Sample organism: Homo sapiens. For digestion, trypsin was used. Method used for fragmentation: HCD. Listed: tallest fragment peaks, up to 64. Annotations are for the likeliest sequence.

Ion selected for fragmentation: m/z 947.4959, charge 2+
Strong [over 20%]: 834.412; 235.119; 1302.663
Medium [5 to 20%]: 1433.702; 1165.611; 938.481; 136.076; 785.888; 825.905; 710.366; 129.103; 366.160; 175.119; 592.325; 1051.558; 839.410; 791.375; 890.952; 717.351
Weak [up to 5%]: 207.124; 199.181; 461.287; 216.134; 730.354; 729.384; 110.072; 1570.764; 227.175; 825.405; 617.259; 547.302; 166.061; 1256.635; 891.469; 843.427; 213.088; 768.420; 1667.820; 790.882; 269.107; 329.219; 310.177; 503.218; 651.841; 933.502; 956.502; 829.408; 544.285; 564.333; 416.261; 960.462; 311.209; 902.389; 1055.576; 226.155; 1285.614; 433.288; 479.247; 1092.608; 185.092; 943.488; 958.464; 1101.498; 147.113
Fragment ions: 110.072 (imm. H), 136.076 (imm. Y), 175.119 (y1), 199.181 (a2), 207.124 (internal PH-28), 227.175 (b2), 235.119 (internal PH), 269.107 (internal HM), 366.160 (internal PHM), 416.261 (y3), 461.287 (b4), 479.247 (internal LPHM), 503.218 (internal PHMH), 547.302 (y4), 564.333 (a5), 592.325 (b5), 617.259 (internal PHMHN), 651.841 (y10^2), 710.366 (y5), 717.351 (y11^2), 729.384 (b6), 785.888 (y12^2), 825.905 (y13-17^2), 834.412 (y13^2), 839.410 (y6), 843.427 (b7), 890.952 (y14^2), 938.481 (y7), 956.502 (b8), 1051.558 (y8), 1055.576 (b9), 1165.611 (y9), 1302.663 (y10), 1433.702 (y11), 1570.764 (y12), 1667.820 (y13)
Potential peptides:
1) LLPHMHNIVEYMLQR [0.99]
Molecular formula: C85H136N24O21S2 | Theoretical neutral mass: 1892.9753 Da | Mass error: +1.0 ppm | Taxon: Homo sapiens